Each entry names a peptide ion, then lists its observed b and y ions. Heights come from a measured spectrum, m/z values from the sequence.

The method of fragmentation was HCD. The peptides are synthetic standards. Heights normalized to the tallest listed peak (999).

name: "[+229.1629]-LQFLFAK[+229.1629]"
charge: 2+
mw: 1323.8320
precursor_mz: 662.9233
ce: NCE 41
mz_array: [471.313, 343.254, 618.381, 731.465, 594.381, 447.313, 376.276, 707.465, 878.534, 854.534, 982.592, 949.571]
intensity_array: [999, 809, 779, 739, 729, 669, 599, 430, 390, 320, 250, 170]
ann: ["b2", "b1", "b3", "b4", "y3", "y2", "y1", "y4", "b5", "y5", "y6", "b6"]

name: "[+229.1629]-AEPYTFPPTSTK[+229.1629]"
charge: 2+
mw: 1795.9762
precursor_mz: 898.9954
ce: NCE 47
mz_array: [430.250, 301.207, 376.276, 762.456, 527.303, 859.509, 690.366, 564.355, 477.323, 665.403, 791.414, 938.482]
intensity_array: [999, 949, 330, 220, 210, 200, 190, 160, 130, 90, 80, 10]
ann: ["b2", "b1", "y1", "y5", "b3", "y6", "b4", "y3", "y2", "y4", "b5", "b6"]

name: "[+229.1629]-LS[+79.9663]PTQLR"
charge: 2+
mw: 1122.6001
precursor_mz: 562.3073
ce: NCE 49
mz_array: [175.119, 343.254, 614.362, 288.203, 416.262, 510.253, 517.309]
intensity_array: [999, 450, 400, 170, 90, 50, 40]
ann: ["y1", "b1", "y5", "y2", "y3", "b2", "y4"]

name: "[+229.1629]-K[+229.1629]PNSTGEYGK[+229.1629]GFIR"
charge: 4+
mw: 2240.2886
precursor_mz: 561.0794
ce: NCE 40
mz_array: [827.941, 175.119, 294.218, 586.837, 603.015, 535.321, 652.038, 689.733, 628.353, 587.428, 722.393, 522.316, 779.415, 399.766, 493.805, 443.282, 584.008, 678.877, 492.293, 1654.875, 453.790, 668.369, 1255.700, 288.203, 906.572, 1069.636, 599.843, 1443.779, 435.271, 1198.678, 1356.747, 342.744, 425.279, 849.551, 904.019, 1557.822]
intensity_array: [999, 789, 589, 440, 420, 300, 270, 260, 250, 230, 210, 190, 190, 170, 160, 140, 130, 130, 100, 80, 70, 70, 70, 60, 50, 50, 40, 40, 30, 30, 30, 20, 20, 20, 20, 20]
ann: ["y13++", "y1", "b1++", "b7++", "b11+++", "y7++", "b12+++", "b13+++", "y9++", "b1", "y11++", "b6++", "y12++", "b3++", "b5++", "b4++", "b10+++", "y10++", "y4", "y13", "y6++", "b8++", "y9", "y2", "y6", "y7", "y8++", "y11", "y3", "y8", "y10", "b2++", "y5++", "y5", "b11++", "y12"]

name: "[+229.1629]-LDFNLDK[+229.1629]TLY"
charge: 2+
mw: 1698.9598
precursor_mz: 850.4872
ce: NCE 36
mz_array: [458.281, 753.471, 947.504, 703.408, 343.254, 719.393, 652.884, 759.950, 605.350, 1242.693, 832.477, 868.498, 1357.720, 981.582, 1095.625]
intensity_array: [999, 629, 619, 350, 320, 320, 270, 220, 170, 170, 140, 140, 130, 80, 80]
ann: ["b2", "y4", "b6", "b8++", "b1", "b4", "b7++", "b9++", "b3", "y8", "b5", "y5", "y9", "y6", "y7"]

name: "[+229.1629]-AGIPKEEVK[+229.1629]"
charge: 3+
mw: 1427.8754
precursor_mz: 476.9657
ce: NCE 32
mz_array: [471.313, 376.276, 475.344, 733.429, 604.387, 413.255, 358.229, 479.792, 477.777, 696.461, 861.524, 238.176, 301.207, 431.266, 527.311]
intensity_array: [999, 639, 330, 300, 290, 180, 140, 140, 120, 50, 40, 20, 20, 20, 20]
ann: ["b3", "y1", "y2", "y4", "y3", "b6++", "b2", "y6++", "b7++", "b5", "y5", "y2++", "b1", "y5++", "b8++"]

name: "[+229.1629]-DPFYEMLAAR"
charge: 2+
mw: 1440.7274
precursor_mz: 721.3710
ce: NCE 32
mz_array: [1097.545, 345.197, 881.424, 175.119, 1012.465, 561.318, 1196.586, 1125.549, 853.424, 589.318, 752.382, 1267.623, 690.360, 549.276, 1000.492, 317.193, 430.277, 246.156]
intensity_array: [999, 809, 250, 200, 170, 140, 90, 80, 70, 60, 60, 60, 40, 30, 30, 20, 20, 10]
ann: ["y9", "b1", "b5", "y1", "b6", "y5", "b8", "b7", "y7", "b3", "b4", "b9", "y6", "y9++", "y8", "y3", "y4", "y2"]

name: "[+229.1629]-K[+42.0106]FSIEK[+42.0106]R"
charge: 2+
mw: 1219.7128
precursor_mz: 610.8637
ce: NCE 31
mz_array: [345.224, 876.503, 175.119, 400.276, 821.452, 747.460, 634.376, 674.383, 1046.608, 547.344, 474.267, 587.351, 523.808]
intensity_array: [999, 849, 589, 589, 460, 290, 250, 210, 200, 180, 70, 70, 30]
ann: ["y2", "b5", "y1", "b1", "y6", "b4", "b3", "y5", "b6", "b2", "y3", "y4", "b6++"]

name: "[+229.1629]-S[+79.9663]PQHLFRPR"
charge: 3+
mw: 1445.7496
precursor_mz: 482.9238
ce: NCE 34
mz_array: [525.801, 397.169, 175.119, 413.246, 622.280, 380.173, 575.341, 272.172, 688.425, 344.716, 759.339, 825.484, 214.640, 288.174, 428.273, 436.715]
intensity_array: [999, 460, 370, 280, 240, 210, 180, 170, 110, 100, 40, 40, 20, 20, 20, 20]
ann: ["y8++", "b1", "y1", "y6++", "b3", "b4++", "y4", "y2", "y5", "y5++", "b4", "y6", "y3++", "y4++", "y3", "b5++"]

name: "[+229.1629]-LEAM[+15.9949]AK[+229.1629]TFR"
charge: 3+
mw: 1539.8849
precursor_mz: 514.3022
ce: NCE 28
mz_array: [175.119, 683.894, 535.305, 472.297, 559.836, 610.360, 543.334, 426.269, 599.826, 343.254, 322.187, 390.750, 423.235, 499.786]
intensity_array: [999, 739, 609, 579, 549, 509, 310, 270, 210, 150, 100, 70, 50, 40]
ann: ["y1", "b8++", "y7++", "b2", "b6++", "b7++", "b3", "y5++", "y8++", "b1", "y2", "y4++", "y3", "y6++"]

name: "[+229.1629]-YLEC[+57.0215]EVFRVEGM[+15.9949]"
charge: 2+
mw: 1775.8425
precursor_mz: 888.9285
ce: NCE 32
mz_array: [777.895, 393.234, 635.360, 663.839, 924.433, 1023.502, 506.318, 806.406, 713.374, 223.075, 795.391, 853.424, 1170.570, 166.053, 754.355, 1384.624, 1271.539, 451.186, 352.117, 607.287, 1554.782]
intensity_array: [999, 639, 410, 380, 370, 320, 310, 290, 130, 110, 110, 100, 100, 80, 60, 60, 50, 40, 30, 30, 30]
ann: ["b10++", "b1", "b3", "b8++", "b5", "b6", "b2", "b11++", "b9++", "y2", "b4", "y7", "b7", "y1", "y6", "y11", "y10", "y4", "y3", "y5", "b10"]